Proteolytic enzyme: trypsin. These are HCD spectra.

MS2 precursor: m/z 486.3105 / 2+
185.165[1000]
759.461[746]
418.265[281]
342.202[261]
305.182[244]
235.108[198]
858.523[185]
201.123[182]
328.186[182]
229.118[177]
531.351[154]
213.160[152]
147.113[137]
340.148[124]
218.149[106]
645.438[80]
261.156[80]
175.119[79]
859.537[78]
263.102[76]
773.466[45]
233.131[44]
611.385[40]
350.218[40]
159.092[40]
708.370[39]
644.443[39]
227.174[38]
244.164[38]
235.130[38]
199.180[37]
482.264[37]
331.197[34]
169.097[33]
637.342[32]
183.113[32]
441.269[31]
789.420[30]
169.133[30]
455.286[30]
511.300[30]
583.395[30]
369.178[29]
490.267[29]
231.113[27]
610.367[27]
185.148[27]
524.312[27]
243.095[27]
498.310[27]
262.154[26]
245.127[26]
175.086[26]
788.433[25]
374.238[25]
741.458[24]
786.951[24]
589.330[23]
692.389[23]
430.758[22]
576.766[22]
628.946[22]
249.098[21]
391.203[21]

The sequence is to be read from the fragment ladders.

The precursor m/z of 486.3105 at charge 2+ translates to a neutral mass of 970.606 Da.

Beginning at water plus a proton (19.018), read the y ions from the C-terminus:
y1 147.113: +128.095 = K
y2 218.149: +71.036 = A
y3 305.182: +87.033 = S
y4 418.265: +113.083 = L/I
y5 531.351: +113.086 = L/I
y7 759.461: +228.110 = maybe D + L/I, or E + V, or M + P; order not shown
y8 858.523: +99.062 = V
Subtract the last y ion from the whole peptide (MH+): 113.09 = L/I

Starting from a proton (1.007), the b series reads from the N-terminus:
b2 213.160: +212.153 = maybe L/I + V; order not shown
b3 328.186: +115.026 = D
b4 441.269: +113.083 = L/I

The matched peptide is LVDLILSAK, calculated mass 970.606 Da. The masses do not tell L from I, so that choice is not read from the ladders.

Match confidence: secure, 99%
Peak annotations: [(147.113, "y1"), (218.149, "y2"), (305.182, "y3"), (418.265, "y4"), (531.351, "y5"), (759.461, "y7"), (858.523, "y8"), (213.160, "b2"), (328.186, "b3"), (441.269, "b4"), (201.123, "y2-NH3"), (185.165, "a2"), (199.180, "int LI-CO"), (227.174, "int LI"), (229.118, "int DL"), (342.202, "int DLI"), (455.286, "int DLIL")]